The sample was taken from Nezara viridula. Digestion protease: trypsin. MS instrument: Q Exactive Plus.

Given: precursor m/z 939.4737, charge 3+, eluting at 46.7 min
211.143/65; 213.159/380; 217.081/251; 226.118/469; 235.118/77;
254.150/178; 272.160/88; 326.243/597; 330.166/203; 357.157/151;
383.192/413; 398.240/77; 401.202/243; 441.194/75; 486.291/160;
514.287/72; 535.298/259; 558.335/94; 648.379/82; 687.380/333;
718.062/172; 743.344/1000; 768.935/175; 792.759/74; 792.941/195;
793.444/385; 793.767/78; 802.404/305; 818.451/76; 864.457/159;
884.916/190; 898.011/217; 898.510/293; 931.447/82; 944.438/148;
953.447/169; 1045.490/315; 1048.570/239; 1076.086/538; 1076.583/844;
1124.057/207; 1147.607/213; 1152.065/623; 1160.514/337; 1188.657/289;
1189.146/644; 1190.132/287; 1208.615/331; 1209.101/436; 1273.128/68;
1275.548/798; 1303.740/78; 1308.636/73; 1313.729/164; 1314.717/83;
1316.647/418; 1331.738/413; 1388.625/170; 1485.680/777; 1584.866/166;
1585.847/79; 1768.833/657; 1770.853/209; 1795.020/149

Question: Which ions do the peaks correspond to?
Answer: internal PI 211.143 | internal SE 217.081 | internal HP 235.118 | b3-H2O 254.150 | b3 272.160 | internal LSE 330.166 | b4-H2O 383.192 | internal LGNL 398.240 | b4 401.202 | internal PIN[+0.9840]D 441.194 | a5 486.291 | b5 514.287 | y5 558.335 | y6 687.380 | y13 2+ 743.344 | y7 802.404 | y16 2+ 884.916 | y8 931.447 | y17-H2O 2+ 944.438 | y17 2+ 953.447 | y9 1045.490 | b10 1048.570 | y21 2+ 1152.065 | y10 1160.514 | y22 2+ 1208.615 | y23 2+ 1273.128 | y11 1275.548 | a13 1303.740 | b13-H2O 1313.729 | y24 2+ 1316.647 | b13 1331.738 | y12 1388.625 | y13 1485.680 | y16 1768.833

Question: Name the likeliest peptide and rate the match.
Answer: ALSELGNLLHPSVPIN[+0.9840]DNEDENAVVR (99%)

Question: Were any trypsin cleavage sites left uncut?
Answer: None.

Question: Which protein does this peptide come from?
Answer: serine--tRNA ligase (NEZAVI_LOCUS10648, A0A9P0HH46), residues 218 to 243.